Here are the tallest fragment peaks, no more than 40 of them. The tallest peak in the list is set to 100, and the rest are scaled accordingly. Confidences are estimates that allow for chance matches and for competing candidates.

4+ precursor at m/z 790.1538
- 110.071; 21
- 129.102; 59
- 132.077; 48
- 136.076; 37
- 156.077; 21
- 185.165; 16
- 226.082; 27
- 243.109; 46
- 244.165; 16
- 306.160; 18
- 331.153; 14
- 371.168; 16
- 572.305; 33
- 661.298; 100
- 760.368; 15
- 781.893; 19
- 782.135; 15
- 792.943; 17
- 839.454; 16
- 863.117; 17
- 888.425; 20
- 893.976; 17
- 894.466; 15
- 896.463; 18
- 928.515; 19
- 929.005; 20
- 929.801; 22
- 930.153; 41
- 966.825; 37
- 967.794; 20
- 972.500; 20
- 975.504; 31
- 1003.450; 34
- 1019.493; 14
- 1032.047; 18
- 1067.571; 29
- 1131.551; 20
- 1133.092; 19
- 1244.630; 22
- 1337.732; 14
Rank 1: NQQTVANHMAIYSDLKVLKDQVPEEMR, probability 0.99
Formula: C135H221N39O44S2 | Theoretical neutral mass: 3156.5696 Da | Precursor mass error: +5.2 ppm | Intensity explained: 53% | Bonds covered: 15 of 26 | Protein: Sulfatase (Amuc_1074, B2UR15) | Location: 244-270 | Taxon: Akkermansia muciniphila | Measured neutral mass: 3156.586 Da | Residues the ladder does not order: N1-Q2, T4-H8, S13-D14, L15-V17, P23-E25, M26-R27
Fragment matches: 110.071 -> H immonium, 136.076 -> Y immonium, 226.082 -> b2-NH3, 243.109 -> b2, 306.160 -> y2, 331.153 -> y5^2, 371.168 -> b3, 661.298 -> y5, 760.368 -> y6, 792.943 -> y13^2, 888.425 -> y7, 893.976 -> y15^2, 972.500 -> y25^3, 975.504 -> y16^2, 1003.450 -> y8, 1032.047 -> y17^2, 1067.571 -> y18^2, 1131.551 -> y9, 1133.092 -> y19^2, 1244.630 -> y10

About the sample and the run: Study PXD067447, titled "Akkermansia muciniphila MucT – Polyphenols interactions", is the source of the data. The specimen is from Akkermansia muciniphila ATCC BAA-835. Conditions of this sample: strain: MucT (ATCC BAA-835); material: cells; medium: basal medium; treatment: vehicle control; time: 12 h. The proteins were cleaved with trypsin. Data were collected with HCD fragmentation on Orbitrap Exploris 480.